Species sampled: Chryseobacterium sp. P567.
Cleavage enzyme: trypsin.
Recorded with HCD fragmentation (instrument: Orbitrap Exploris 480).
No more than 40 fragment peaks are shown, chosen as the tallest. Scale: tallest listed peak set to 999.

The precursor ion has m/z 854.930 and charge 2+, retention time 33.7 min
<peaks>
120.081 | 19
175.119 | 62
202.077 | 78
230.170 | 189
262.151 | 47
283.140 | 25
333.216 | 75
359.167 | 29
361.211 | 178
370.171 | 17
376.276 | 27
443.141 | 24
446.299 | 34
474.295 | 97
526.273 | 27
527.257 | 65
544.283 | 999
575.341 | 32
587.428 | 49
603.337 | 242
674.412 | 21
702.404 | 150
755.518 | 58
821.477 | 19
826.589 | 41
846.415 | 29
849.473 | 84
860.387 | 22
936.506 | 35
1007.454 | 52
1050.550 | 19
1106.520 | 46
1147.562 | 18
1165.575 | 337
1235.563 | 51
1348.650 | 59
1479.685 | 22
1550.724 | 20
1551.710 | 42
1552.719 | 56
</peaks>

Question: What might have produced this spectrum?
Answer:
#1 [+229.1629]-MIEVFSNDPANSR (99%)

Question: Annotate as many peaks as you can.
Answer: 175.119 is y(1); 262.151 is y(2); 544.283 is y(5); 860.387 is y(8); 1007.454 is y(9); 1106.520 is y(10); 1235.563 is y(11); 1348.650 is y(12); 361.211 is b(1); 474.295 is b(2); 603.337 is b(3); 702.404 is b(4); 849.473 is b(5); 936.506 is b(6); 1050.550 is b(7); 1165.575 is b(8); 359.167 is y(3)-17; 526.273 is y(5)-18; 527.257 is y(5)-17; 1147.562 is b(8)-18; 333.216 is a(1); 446.299 is a(2); 575.341 is a(3); 674.412 is a(4); 821.477 is a(5); 846.415 is prec-17^2; 283.140 is int. PAN; 370.171 is int. PANS; 120.081 is imm(F); 230.170 is cleaved tag